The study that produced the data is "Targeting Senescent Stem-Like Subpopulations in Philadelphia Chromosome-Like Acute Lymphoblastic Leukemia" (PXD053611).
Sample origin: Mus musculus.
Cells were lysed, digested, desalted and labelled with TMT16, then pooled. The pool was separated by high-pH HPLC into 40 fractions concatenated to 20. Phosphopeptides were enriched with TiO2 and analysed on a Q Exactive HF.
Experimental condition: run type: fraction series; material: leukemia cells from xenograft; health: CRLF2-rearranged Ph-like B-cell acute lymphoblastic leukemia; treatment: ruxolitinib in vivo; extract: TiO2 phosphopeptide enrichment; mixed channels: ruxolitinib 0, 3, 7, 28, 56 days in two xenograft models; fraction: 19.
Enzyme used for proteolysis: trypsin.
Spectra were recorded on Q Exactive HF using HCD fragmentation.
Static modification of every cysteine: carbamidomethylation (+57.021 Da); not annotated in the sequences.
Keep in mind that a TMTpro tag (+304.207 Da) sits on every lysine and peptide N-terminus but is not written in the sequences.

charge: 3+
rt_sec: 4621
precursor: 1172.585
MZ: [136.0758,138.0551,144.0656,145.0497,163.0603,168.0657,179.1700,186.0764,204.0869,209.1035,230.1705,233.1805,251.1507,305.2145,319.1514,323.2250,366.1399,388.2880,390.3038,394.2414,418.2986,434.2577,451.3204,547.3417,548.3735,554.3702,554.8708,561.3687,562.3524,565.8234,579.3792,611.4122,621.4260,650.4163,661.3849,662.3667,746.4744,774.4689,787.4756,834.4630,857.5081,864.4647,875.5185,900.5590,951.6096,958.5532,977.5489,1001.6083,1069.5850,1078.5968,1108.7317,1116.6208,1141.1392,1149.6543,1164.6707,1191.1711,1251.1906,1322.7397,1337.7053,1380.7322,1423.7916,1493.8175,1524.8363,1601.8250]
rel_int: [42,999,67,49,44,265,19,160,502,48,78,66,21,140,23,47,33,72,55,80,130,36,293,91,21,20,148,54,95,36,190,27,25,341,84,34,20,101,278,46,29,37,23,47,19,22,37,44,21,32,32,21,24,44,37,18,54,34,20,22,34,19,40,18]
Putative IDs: {"LEN(+1216.42)ITTGTYTIHAQK as its M+1 isotope": "probable, 90%"}
Calculated mass: 3513.7105 Da | Share of listed intensity explained: 82% | Backbone bonds with an ion: 13 of 14 | Order not fixed by the main ion series: G7-T8
Matched peaks:
mz,ion
136.0758,immonium Y
138.0551,HexNAc fragment
144.0656,HexNAc fragment
168.0657,HexNAc-2H2O
186.0764,HexNAc-H2O
204.0869,HexNAc
209.1035,int(HA)
251.1507,int(IH)
305.2145,whole tag
366.1399,HexHexNAc
390.3038,a1
394.2414,y4++
418.2986,b1
451.3204,y1
547.3417,b2
561.3687,y2-H2O
562.3524,y2-NH3
579.3792,y2
650.4163,y3
661.3849,b3
746.4744,a4
774.4689,b4
787.4756,y4
834.4630,Y1+++
857.5081,b5-H2O
875.5185,b5
900.5590,y5
958.5532,b6-H2O
1001.6083,y6
1116.6208,b8-H2O
1149.6543,Y0++
1164.6707,y7
1251.1906,Y1++
1322.7397,y9
1380.7322,b10-H2O
1423.7916,y10
1493.8175,b11-H2O
1524.8363,y11